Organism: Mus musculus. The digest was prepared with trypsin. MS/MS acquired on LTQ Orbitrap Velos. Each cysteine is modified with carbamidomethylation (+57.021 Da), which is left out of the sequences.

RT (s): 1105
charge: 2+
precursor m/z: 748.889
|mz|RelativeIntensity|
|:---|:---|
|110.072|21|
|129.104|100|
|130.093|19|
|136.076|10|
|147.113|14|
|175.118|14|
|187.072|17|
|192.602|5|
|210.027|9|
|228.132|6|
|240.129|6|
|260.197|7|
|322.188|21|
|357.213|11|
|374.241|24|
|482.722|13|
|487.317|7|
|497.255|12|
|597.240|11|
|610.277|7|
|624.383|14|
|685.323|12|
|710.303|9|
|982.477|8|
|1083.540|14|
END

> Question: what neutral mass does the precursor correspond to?
1495.763 Da, from (m/z − 1.00728) × 2.

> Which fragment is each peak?
147.113	y_1
260.197	y_2
374.241	y_3
487.317	y_4
624.383	y_5
982.477	y_8
1083.540	y_9
187.072	b_2
129.104	y_1-H2O
357.213	y_3-NH3
610.277	b_11-H2O^2
110.072	imm. H

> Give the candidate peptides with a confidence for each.
1. EGVKTENDHINLK, probability 99%

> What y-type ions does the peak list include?
y1, y2, y3, y4, y5, y8 and y9.

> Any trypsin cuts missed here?
1, on the C-terminal side of K4.